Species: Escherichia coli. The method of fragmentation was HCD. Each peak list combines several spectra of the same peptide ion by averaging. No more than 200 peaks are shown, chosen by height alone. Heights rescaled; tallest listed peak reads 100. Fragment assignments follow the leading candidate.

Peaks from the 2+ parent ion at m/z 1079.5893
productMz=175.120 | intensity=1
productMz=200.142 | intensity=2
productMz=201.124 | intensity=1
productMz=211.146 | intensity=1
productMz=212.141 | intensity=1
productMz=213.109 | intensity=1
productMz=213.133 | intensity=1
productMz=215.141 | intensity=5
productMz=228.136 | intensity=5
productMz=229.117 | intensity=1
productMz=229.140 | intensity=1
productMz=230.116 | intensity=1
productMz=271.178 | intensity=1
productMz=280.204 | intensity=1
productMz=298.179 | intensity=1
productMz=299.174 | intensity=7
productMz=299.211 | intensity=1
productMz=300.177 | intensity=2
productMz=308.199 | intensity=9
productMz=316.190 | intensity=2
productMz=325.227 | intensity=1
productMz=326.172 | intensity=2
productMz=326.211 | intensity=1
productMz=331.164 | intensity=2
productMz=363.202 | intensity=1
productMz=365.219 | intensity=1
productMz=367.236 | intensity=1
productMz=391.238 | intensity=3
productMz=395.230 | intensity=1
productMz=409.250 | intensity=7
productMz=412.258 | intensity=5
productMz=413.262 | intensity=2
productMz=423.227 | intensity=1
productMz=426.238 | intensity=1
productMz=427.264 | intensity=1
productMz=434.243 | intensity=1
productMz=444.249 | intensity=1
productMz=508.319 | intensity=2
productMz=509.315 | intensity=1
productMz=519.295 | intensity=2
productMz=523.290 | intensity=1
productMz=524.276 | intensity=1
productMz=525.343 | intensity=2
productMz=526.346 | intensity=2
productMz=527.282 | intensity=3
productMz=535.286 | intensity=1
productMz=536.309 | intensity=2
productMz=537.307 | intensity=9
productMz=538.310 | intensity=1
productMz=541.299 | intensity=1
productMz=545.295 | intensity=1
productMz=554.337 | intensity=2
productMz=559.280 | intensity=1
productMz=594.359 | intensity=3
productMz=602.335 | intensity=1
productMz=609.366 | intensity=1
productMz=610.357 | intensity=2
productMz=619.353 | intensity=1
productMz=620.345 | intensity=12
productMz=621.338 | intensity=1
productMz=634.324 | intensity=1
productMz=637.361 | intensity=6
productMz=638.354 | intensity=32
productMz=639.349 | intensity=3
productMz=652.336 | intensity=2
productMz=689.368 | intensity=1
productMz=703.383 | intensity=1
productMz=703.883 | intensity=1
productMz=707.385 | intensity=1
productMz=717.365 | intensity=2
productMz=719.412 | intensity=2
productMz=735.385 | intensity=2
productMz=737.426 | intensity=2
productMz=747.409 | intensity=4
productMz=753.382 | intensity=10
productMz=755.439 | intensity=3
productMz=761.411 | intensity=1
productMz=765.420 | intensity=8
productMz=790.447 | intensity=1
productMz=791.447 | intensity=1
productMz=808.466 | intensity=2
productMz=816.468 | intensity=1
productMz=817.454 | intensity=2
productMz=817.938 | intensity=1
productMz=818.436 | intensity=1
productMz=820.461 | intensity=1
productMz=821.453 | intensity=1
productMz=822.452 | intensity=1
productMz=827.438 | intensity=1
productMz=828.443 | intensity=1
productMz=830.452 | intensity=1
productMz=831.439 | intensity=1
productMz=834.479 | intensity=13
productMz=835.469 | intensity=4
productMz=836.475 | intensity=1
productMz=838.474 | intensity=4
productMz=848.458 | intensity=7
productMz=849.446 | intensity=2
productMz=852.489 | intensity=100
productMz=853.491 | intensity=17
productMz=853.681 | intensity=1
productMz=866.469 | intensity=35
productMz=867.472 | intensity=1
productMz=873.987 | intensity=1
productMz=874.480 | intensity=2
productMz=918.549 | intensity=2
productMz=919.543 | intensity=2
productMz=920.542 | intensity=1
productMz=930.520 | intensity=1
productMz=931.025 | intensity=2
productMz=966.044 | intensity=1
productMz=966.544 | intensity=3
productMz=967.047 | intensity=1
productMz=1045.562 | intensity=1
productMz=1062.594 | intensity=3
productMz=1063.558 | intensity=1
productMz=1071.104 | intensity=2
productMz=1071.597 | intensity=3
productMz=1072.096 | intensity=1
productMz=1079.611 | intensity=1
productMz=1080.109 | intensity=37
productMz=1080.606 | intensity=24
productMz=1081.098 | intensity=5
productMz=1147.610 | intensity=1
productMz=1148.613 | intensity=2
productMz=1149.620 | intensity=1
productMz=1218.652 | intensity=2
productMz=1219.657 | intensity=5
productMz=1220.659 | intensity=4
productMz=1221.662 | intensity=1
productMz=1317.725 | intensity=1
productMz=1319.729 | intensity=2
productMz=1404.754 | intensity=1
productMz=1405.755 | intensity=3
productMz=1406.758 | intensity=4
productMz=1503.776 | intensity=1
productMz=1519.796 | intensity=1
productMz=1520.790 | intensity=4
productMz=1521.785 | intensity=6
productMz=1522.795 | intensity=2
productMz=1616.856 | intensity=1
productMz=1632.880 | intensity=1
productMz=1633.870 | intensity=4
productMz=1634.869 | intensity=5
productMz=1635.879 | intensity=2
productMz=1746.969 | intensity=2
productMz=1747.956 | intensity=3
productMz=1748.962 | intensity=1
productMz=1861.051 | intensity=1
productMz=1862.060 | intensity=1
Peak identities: 175.120: y1 | 363.202: y3 | 434.243: y4 | 535.286: y5 | 719.412: y7 | 790.447: y8 | 918.549: y9 | 1148.613: y11 | 1219.657: y12 | 1405.755: y14 | 703.383: y14 2+ | 1520.790: y15 | 1633.870: y16 | 817.454: y16 2+ | 1746.969: y17 | 873.987: y17 2+ | 930.520: y18 2+ | 966.044: y19 2+ | 228.136: b2 | 299.174: b3 | 412.258: b4 | 525.343: b5 | 1503.776: y15-NH3 | 1616.856: y16-NH3 | 395.230: b4-NH3 | 508.319: b5-NH3 | 822.452: b8-H2O | 747.409: b15-NH3 2+ | 200.142: a2 | 271.178: a3 | 1071.104: parent-NH3 2+ | 1079.611: parent 2+ | 229.140: b2 isotope | 300.177: b3 isotope | 413.262: b4 isotope | 509.315: b5-NH3 isotope | 703.883: y14 2+ isotope | 791.447: y8 isotope | 931.025: y18 2+ isotope | 1071.597: parent-NH3 2+ isotope | 1072.096: parent-NH3 2+ 2nd isotope | 1149.620: y11 isotope | 1220.659: y12 isotope | 1221.662: y12 2nd isotope | 1406.758: y14 isotope | 1521.785: y15 isotope | 1522.795: y15 2nd isotope | 1634.869: y16 isotope | 1635.879: y16 2nd isotope | 1747.956: y17 isotope | 1748.962: y17 2nd isotope
Call: NLALLLDSVAN[+0.9840]DKAALTATSR 90%
Molecular formula: C92H160N26O33; Bond coverage: 15 of 20; Order taken from the database: N1-L2, S8-V9, N11-D12, A15-L16, T19-S20